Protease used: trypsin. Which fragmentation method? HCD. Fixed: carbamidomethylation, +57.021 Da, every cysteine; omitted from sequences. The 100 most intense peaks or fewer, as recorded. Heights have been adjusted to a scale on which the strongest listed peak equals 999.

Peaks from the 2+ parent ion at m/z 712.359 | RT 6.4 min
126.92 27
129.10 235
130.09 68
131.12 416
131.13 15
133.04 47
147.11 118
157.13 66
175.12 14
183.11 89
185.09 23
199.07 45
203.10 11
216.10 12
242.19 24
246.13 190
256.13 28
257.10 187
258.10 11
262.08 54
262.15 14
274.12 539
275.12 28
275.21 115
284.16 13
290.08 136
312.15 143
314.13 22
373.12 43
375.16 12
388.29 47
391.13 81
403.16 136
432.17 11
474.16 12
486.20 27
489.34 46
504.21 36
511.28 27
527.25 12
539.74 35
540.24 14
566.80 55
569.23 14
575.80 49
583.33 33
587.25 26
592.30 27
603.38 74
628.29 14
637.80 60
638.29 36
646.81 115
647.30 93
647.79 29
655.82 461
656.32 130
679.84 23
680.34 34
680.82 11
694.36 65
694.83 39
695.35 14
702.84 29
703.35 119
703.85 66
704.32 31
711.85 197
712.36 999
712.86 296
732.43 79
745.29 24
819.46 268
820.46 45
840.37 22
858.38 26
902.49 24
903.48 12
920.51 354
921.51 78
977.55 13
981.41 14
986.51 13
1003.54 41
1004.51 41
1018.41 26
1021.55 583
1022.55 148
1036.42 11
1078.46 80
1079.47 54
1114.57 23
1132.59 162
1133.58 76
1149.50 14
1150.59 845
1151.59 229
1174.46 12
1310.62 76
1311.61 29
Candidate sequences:
* LCETTSENTLKK, 0.99
Monoisotopic mass: 1422.7024 Da; Matched intensity: 74%; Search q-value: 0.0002; Measured neutral mass: 1422.703 Da
Identified fragments: 129.10 is y_1-H2O; 130.09 is y_1-NH3; 133.04 is imm. C(cam); 147.11 is y_1; 185.09 is int TT-H2O; 203.10 is int TT; 216.10 is int NT; 242.19 is int LK; 246.13 is a_2; 262.08 is int CE-CO; 274.12 is b_2; 275.12 is b_2 M+1; 275.21 is y_2; 290.08 is int CE; 373.12 is int CET-H2O; 375.16 is a_3; 388.29 is y_3; 391.13 is int CET; 403.16 is b_3; 432.17 is int TSEN; 486.20 is b_4-H2O; 489.34 is y_4; 504.21 is b_4; 511.28 is y_9++; 566.80 is y_10-H2O++; 575.80 is y_10++; 587.25 is b_5-H2O; 603.38 is y_5; 646.81 is y_11-H2O++; 647.30 is y_11-NH3++; 655.82 is y_11++; 656.32 is y_11++ M+1; 703.35 is prec-H2O++; 703.85 is prec-NH3++; 712.36 is prec++; 732.43 is y_6; 819.46 is y_7; 820.46 is y_7 M+1; 902.49 is y_8-H2O; 903.48 is y_8-NH3; 920.51 is y_8; 921.51 is y_8 M+1; 1003.54 is y_9-H2O; 1018.41 is b_9-H2O; 1021.55 is y_9; 1022.55 is y_9 M+1; 1036.42 is b_9; 1132.59 is y_10-H2O; 1149.50 is b_10; 1150.59 is y_10; 1151.59 is y_10 M+1; 1310.62 is y_11